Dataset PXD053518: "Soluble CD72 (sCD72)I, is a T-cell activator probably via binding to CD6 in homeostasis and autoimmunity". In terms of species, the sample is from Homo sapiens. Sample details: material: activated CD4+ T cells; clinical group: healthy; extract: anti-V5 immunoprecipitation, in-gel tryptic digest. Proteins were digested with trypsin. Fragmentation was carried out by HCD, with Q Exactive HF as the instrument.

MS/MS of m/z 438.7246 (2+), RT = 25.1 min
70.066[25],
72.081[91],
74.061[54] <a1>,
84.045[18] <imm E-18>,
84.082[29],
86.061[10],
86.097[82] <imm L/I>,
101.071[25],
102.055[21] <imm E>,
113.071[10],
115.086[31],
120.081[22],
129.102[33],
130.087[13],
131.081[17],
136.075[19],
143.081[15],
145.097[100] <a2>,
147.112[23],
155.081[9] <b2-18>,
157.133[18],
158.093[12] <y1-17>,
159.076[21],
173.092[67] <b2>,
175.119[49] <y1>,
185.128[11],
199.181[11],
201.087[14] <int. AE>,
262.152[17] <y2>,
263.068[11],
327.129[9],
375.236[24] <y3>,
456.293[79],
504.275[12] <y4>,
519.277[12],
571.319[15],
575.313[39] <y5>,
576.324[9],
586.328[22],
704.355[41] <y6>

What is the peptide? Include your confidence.
TAEAELSR, probability 99%

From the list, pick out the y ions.
y1, y2, y3, y4, y5 and y6.